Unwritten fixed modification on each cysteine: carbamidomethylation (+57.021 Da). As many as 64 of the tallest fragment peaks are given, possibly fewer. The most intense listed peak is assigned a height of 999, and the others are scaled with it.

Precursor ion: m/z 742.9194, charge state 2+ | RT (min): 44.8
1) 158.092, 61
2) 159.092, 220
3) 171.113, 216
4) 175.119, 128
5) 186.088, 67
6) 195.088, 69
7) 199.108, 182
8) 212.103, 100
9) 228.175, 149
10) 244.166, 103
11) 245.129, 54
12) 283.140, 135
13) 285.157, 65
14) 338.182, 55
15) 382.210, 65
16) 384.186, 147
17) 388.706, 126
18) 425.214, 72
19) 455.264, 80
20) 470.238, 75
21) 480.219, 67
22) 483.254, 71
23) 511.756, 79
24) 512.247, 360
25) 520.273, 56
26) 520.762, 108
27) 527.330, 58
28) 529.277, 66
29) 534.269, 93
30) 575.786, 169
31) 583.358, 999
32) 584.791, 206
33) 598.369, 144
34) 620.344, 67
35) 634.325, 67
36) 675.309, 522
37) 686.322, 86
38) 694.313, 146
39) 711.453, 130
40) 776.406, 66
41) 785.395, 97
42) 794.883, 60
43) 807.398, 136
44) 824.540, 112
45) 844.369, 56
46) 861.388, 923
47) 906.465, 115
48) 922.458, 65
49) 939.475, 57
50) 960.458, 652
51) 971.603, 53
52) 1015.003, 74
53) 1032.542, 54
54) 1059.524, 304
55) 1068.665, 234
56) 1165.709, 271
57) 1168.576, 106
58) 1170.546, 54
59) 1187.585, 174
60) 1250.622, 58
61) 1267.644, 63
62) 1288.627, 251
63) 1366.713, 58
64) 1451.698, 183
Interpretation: STMPPFLLAALPAR (0.99)
PTMs: none
Precursor error: +1.4 ppm
Share of listed intensity explained: 23%
Backbone bonds with an ion: 8 of 13
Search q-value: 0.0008
Protein: Otoancorin (OTOA, F6W3I4)
Location: 616-629
Measured neutral mass: 1483.824 Da
Residues whose order the peaks leave open: S1-M3, A10-A13
Identified fragments: 158.092 = y1-NH3; 175.119 = y1; 455.264 = internal PPFL; 527.330 = y5; 583.358 = y11^2; 598.369 = y6; 711.453 = y7; 824.540 = y8; 971.603 = y9; 1068.665 = y10; 1165.709 = y11
Likely interfering peptide: TPNAVVGHYTQVVWYSSYR, 3+, precursor 743.04. Ions: 199.108 = b2; 338.182 = y2; 384.186 = b4; 425.214 = y3; 483.254 = b5; 512.247 = y4; 675.309 = y5; 776.406 = b8; 861.388 = y6; 960.458 = y7; 1059.524 = y8; 1168.576 = b11; 1187.585 = y9; 1267.644 = b12; 1288.627 = y10; 1366.713 = b13; 1451.698 = y11

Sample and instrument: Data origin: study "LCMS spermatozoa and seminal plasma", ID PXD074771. Taxonomy: Equus caballus. Experimental condition: material: seminal plasma. Digestion of the proteins employed trypsin. Acquisition details: instrument Q Exactive HF, fragmentation HCD.